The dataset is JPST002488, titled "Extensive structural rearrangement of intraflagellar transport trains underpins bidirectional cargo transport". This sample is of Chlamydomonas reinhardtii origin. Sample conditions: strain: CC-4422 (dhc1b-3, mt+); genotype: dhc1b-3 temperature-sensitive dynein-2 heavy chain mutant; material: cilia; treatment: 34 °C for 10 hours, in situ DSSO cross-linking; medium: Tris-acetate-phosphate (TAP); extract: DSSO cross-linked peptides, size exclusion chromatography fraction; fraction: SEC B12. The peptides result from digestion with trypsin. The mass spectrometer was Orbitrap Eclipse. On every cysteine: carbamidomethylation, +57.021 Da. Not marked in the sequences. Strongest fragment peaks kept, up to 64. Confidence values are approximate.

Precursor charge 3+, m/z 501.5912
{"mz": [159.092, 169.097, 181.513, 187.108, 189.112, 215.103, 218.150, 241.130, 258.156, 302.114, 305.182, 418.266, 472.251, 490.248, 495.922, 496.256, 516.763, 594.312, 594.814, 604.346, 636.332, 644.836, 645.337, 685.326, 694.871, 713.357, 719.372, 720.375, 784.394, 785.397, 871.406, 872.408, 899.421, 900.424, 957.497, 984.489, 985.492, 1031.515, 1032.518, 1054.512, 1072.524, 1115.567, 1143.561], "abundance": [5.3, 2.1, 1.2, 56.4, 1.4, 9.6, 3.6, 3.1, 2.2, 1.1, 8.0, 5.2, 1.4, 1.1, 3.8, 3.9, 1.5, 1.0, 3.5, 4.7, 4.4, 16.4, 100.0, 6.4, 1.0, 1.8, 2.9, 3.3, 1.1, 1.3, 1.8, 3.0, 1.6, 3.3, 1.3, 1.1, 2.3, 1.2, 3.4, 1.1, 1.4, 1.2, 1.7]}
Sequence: DVTRPSGADWLSAK, 99%
Modified residues: none
Precursor mass error: -0.5 ppm
Matched intensity: 44%
Backbone bonds with an ion: 9 of 13
From protein: AAA+ ATPase domain-containing protein (CHLRE_02g107050v5, A0A2K3E2P7)
Protein positions: 3447-3460
Stretches of unproven order: D1-V2, P5-G7, A13-K14
Interpreted peaks: 218.15 [y2] | 305.18 [y3] | 418.27 [y4] | 604.35 [y5] | 719.37 [y6] | 1031.52 [y10] | 594.31 [y11++] | 644.84 [y12++] | 215.10 [b2] | 472.25 [b4] | 713.36 [b7] | 784.39 [b8] | 899.42 [b9] | 187.11 [a2] | 258.16 [int. TR] | 302.11 [int. DW] | 159.09 [imm W]